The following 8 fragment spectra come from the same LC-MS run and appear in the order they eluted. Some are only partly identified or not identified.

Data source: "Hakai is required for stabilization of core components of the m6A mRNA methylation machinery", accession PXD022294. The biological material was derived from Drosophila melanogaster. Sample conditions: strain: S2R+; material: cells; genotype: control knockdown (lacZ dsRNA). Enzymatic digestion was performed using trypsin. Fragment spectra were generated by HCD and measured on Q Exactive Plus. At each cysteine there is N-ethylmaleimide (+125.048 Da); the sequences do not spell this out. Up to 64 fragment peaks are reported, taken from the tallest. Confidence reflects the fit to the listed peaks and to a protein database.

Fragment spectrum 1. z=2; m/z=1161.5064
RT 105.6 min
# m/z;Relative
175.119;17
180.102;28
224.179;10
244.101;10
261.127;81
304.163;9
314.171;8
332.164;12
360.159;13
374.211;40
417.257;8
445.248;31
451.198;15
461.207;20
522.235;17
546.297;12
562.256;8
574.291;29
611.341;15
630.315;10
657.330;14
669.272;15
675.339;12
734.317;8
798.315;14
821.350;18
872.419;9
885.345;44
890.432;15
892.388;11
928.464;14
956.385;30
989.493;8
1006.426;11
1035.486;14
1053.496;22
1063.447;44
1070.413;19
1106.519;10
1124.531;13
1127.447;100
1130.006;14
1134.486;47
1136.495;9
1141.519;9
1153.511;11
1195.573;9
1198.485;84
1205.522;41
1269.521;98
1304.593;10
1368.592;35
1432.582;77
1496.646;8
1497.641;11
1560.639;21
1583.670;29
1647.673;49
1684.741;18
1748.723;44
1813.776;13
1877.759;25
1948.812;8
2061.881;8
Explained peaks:
  175.119 y1+
  261.127 b2+
  304.163 y2+
  314.171 internal-LAE
  332.164 internal-M[+15.9949]LA
  374.211 b3+
  417.257 a4+
  445.248 b4+
  461.207 internal-M[+15.9949]LAE
  546.297 a5+
  574.291 b5+
  611.341 b6-CH4SO+
  657.330 b6-H2O+
  669.272 y5+
  675.339 b6+
  798.315 y6+
  872.419 b8-H2O+
  885.345 y7+
  890.432 b8+
  956.385 y8+
  989.493 b9-CH4SO+
  1035.486 b9-H2O+
  1053.496 b9+
  1106.519 b10-H2O+
  1124.531 b10+
  1127.447 y10+
  1195.573 b11+
  1198.485 y11+
  1269.521 y12+
  1432.582 y13+
  1560.639 y14+
  1647.673 y15+
  1748.723 y16+
  1877.759 y17+
  1948.812 y18+
  2061.881 y19+
Putative peptide: LM[+15.9949]LAETSQYAAGNASEMAM[+31.9898]ER (prob. 0.55); LM[+15.9949]LAETSQYAAGNASEM[+31.9898]AMER (prob. 0.35)

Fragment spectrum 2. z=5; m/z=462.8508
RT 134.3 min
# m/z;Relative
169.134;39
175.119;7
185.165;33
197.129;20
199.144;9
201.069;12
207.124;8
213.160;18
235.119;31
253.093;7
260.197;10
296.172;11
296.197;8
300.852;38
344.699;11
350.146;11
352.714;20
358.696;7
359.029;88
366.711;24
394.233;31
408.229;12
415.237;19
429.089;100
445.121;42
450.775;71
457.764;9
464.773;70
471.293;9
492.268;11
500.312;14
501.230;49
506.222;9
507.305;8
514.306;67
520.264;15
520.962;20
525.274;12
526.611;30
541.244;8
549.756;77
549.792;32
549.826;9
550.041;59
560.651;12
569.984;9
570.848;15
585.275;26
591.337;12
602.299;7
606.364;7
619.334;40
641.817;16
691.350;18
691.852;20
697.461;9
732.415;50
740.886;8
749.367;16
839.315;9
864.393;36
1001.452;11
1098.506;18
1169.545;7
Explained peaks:
  169.134 internal-PV-CO
  185.165 a2+
  197.129 internal-PV
  199.144 internal-VV
  207.124 internal-PH-CO
  213.160 b2+
  235.119 internal-PH
  253.093 internal-HD
  260.197 y2+
  296.197 internal-PVV
  350.146 internal-PHD
  366.711 b6++
  415.237 b7++
  464.773 b8++
  501.230 y7++
  514.306 b9++
  520.264 internal-ERPH
  520.962 b14+++
  526.611 y13+++
  541.244 y8-NH3++
  549.756 y8++
  569.984 b15+++
  570.848 b10++
  585.275 y9++
  602.299 y4+
  606.364 b11++
  641.817 y10++
  691.350 y11++
  691.852 y11++ 13C
  732.415 b6+
  740.886 y12++
  749.367 y5+
  839.315 internal-PHDFCN
  864.393 y6+
  1001.452 y7+
  1098.506 y8+
  1169.545 y9+
Putative peptide: LVERPHPVVLAPHDFCNIK with an M+1 precursor (prob. 0.99)
Molecular formula: C106H165N29O27S | Calculated monoisotopic mass: 2308.2150 Da | Share of listed intensity explained: 55%

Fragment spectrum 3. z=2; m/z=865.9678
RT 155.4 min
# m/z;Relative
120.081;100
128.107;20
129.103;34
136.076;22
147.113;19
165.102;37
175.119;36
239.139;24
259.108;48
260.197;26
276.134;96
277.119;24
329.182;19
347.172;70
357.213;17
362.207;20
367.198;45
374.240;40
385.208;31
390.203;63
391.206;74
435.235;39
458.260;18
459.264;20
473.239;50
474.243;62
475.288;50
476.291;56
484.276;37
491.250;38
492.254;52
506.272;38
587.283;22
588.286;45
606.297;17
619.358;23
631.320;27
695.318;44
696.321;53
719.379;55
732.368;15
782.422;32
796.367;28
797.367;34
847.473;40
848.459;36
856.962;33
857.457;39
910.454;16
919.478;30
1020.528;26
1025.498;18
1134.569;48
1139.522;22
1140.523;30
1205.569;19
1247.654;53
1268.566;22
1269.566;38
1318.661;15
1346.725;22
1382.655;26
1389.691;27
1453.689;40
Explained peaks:
  128.107 a1+
  136.076 immonium Y
  175.119 y1+
  239.139 b2-H2O+
  329.182 internal-TQV
  357.213 a3+
  367.198 b3-H2O+
  385.208 b3+
  435.235 y3+
  484.276 b4+
  506.272 y4+
  619.358 y5+
  782.422 y6+
  856.962 parent-H2O++
  857.457 parent-NH3++
  919.478 y7+
  1020.528 y8+
  1134.569 y9+
  1247.654 y10+
  1346.725 y11+
Putative peptide: [+42.0106]-LTQVLNTHYIAPYR (prob. 0.85)
Molecular formula: C80H123N21O22 | Calculated monoisotopic mass: 1729.9152 Da | Mass error: +3.4 ppm | Share of listed intensity explained: 27%

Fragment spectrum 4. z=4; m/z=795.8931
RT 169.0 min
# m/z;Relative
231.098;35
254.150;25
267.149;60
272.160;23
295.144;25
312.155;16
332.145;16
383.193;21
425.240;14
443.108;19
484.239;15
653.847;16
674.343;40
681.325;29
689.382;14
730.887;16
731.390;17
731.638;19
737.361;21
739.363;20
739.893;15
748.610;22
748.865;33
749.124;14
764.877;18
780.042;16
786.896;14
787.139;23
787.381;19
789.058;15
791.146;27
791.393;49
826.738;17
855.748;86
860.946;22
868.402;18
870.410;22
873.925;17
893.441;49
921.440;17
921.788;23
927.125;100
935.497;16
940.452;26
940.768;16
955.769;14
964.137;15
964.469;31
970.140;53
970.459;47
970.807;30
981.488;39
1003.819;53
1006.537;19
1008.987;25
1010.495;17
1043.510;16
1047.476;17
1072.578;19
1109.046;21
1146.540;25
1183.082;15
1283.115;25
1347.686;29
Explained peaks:
  231.098 internal-TE
  254.150 b3-H2O+
  272.160 b3+
  332.145 internal-TET
  383.193 b4-H2O+
  484.239 b5-H2O+
  737.361 y12++
  739.363 y6+
  791.146 parent-H2O++++
  791.393 parent-NH3++++
  826.738 y20+++
  855.748 y21+++
  868.402 y7+
  893.441 y22+++
  927.125 y23+++
  940.452 y15++
  964.469 y8-NH3+
  970.140 y24+++
  981.488 y8+
  1003.819 y25+++
  1008.987 y16++
  1109.046 y18++
  1283.115 y21++
Putative peptide: GLTETLSNFSIHYKDNSYKLESETFQK with an M+1 precursor (prob. 0.95)
Molecular formula: C142H215N35O48 | Calculated monoisotopic mass: 3178.5459 Da | Share of listed intensity explained: 48%

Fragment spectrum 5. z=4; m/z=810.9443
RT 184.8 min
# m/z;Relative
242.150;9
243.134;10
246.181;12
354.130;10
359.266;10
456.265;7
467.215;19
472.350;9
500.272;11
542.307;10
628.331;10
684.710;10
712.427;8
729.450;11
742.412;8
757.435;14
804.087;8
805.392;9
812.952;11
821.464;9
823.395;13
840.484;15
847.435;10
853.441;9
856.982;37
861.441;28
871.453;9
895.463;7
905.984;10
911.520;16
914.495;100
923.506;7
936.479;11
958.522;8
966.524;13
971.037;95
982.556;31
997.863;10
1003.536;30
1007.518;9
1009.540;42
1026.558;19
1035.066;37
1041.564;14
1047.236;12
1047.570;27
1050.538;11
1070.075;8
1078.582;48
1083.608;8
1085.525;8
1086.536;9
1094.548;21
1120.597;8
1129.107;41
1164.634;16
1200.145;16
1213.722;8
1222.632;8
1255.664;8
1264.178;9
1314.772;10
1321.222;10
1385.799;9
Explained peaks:
  242.150 internal-LQ
  243.134 internal-LE
  246.181 y2+
  359.266 y3+
  456.265 b8++
  472.350 y4+
  500.272 internal-LEEK
  542.307 b10++
  712.427 b6+
  729.450 y6+
  757.435 y13++
  812.952 y14-NH3++
  821.464 y14++
  840.484 b7+
  856.982 y15++
  905.984 y16-NH3++
  911.520 b8+
  914.495 y16++
  923.506 y25+++
  966.524 y26+++
  971.037 y17++
  982.556 b9+
  1009.540 y27+++
  1026.558 y18-NH3++
  1035.066 y18++
  1047.236 y28+++
  1047.570 y28+++ 13C
  1070.075 y19-NH3++
  1078.582 y19++
  1083.608 b10+
  1120.597 y20-NH3++
  1129.107 y20++
  1164.634 y21++
  1200.145 y22++
  1213.722 y10+
  1255.664 b23++
  1264.178 y23++
  1314.772 y11+
  1385.799 y12+
Putative peptide: VLEEKLQAATSQLDAQQATNKELQELLVK with an M+2 precursor (prob. 0.99)
Molecular formula: C140H240N38O49 | Calculated monoisotopic mass: 3237.7456 Da | Share of listed intensity explained: 72%

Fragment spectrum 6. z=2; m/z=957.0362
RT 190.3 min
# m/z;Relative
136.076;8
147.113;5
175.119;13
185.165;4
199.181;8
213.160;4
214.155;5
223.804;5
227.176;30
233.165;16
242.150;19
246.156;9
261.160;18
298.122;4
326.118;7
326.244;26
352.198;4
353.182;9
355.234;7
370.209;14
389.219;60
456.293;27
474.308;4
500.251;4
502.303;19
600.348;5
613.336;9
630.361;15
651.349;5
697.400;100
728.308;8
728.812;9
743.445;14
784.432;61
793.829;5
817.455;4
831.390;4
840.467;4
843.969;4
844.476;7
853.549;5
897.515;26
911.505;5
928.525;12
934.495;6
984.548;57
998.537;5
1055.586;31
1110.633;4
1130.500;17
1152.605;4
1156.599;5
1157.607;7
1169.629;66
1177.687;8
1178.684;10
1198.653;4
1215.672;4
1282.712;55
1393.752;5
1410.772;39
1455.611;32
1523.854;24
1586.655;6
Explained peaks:
  175.119 y1+
  214.155 internal-LQ-CO
  233.165 a2+
  242.150 internal-LQ
  246.156 y2+
  261.160 b2+
  355.234 internal-LQL
  370.209 internal-QLQ
  389.219 b3+
  456.293 y4+
  474.308 a4+
  502.303 b4+
  600.348 y6+
  613.336 b5-NH3+
  630.361 b5+
  697.400 y7+
  743.445 b6+
  784.432 y8+
  817.455 y16-H2O++
  840.467 b7-NH3+
  897.515 y9+
  911.505 b8-NH3+
  928.525 b8+
  984.548 y10+
  998.537 b9-NH3+
  1055.586 y11+
  1110.633 b10-H2O+
  1152.605 y12-NH3+
  1169.629 y12+
  1198.653 b11-NH3+
  1215.672 b11+
  1282.712 y13+
  1393.752 y14-NH3+
  1410.772 y14+
  1523.854 y15+
Putative peptide: FLQLQLNASLSPGSPIAR with an M+1 precursor (prob. 0.99)
Molecular formula: C86H142N24O25 | Calculated monoisotopic mass: 1911.0578 Da | Share of listed intensity explained: 75%

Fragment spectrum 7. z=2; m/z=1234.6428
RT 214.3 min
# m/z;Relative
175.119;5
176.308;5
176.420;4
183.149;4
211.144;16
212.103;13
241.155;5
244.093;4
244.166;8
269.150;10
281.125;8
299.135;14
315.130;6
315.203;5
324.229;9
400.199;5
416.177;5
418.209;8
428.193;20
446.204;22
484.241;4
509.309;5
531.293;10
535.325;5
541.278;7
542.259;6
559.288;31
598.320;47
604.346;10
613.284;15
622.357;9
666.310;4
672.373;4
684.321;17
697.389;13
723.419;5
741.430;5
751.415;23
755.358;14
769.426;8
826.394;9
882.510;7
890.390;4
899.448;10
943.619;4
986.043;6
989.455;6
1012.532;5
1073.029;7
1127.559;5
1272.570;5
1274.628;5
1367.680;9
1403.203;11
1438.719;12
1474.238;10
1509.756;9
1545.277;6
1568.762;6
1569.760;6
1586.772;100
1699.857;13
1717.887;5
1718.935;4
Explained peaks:
  183.149 a2+
  211.144 b2+
  212.103 internal-PN
  244.166 y2+
  281.125 internal-PNS-H2O
  299.135 internal-PNS
  315.203 y3+
  324.229 b3+
  446.204 internal-PNSF
  484.241 y5-NH3+
  535.325 b5+
  559.288 internal-PNSFI
  598.320 y6+
  604.346 b6-H2O+
  622.357 b6+
  697.389 y7+
  741.430 a7+
  751.415 b7-H2O+
  769.426 b7+
  882.510 b8+
  899.448 y9+
  1012.532 y10+
  1073.029 y20++
  1127.559 y11+
  1274.628 y12+
  1568.762 y15-H2O+
  1569.760 y15-H2O+ 13C
  1586.772 y15+
  1699.857 y16+
Putative peptide: [+26.0157]-LALPNSFIPTNFDISDVPADAPK (prob. 0.85)
Calculated monoisotopic mass: 2467.2635 Da | Mass error: +3.1 ppm | Share of listed intensity explained: 61%

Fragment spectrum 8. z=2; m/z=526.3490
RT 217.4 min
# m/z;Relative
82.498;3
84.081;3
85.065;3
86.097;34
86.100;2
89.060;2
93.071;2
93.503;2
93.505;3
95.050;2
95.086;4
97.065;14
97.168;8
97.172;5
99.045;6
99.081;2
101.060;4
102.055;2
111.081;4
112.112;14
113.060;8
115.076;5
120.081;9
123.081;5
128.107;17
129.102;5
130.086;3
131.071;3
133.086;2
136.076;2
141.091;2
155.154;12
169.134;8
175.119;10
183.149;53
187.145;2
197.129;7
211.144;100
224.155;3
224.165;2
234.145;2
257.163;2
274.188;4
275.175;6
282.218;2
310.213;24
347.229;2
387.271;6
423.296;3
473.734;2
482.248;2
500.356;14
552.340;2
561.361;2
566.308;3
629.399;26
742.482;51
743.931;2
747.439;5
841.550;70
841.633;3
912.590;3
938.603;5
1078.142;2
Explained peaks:
  86.097 immonium L/I
  102.055 immonium E
  112.112 a1+
  175.119 y1+
  183.149 a2+
  211.144 b2+
  257.163 y2-NH3+
  274.188 y2+
  282.218 a3+
  310.213 b3+
  387.271 y3+
  423.296 b4+
  500.356 y4+
  552.340 b5+
  629.399 y5+
  742.482 y6+
  841.550 y7+
  912.590 y8+
Putative peptide: [+26.0157]-IAVLELIVR (prob. 0.80)